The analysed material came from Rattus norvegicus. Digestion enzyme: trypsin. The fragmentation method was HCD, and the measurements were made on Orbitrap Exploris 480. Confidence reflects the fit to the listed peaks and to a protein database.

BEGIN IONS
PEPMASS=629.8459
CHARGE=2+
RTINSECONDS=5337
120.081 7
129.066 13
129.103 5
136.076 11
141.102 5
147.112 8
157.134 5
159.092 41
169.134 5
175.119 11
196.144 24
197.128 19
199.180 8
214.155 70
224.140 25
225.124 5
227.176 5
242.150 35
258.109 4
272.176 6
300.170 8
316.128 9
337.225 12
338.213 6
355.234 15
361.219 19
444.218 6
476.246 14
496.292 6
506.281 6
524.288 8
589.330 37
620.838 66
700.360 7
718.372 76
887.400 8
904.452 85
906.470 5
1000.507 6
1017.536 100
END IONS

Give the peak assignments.
1017.54 (y8+), 904.45 (y7+), 718.37 (y6+), 214.16 (a2+), 620.84 (p-H2O++), 159.09 (imm(W)), 589.33 (y5+), 242.15 (b2+), 224.14 (b2-H2O+), 361.22 (y3+), 355.23 (b3+), 476.25 (y4+), 337.23 (b3-H2O+), 175.12 (y1+), 316.13 (internal WE), 524.29 (b4-NH3+), 300.17 (internal LW), 199.18 (internal IL-CO), 700.36 (y6-H2O+), 272.18 (internal LW-CO), 444.22 (y7-NH3++), 1000.51 (y8-NH3+), 225.12 (b2-NH3+), 227.18 (internal IL)

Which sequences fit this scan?
QILWELDSVR
Posterior probability: 0.99

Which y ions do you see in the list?
y1, y3, y4, y5, y6, y7 and y8.

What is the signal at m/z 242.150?
The ion b2+ accounts for m/z 242.150: the first 2 residues (QI), charge 1+.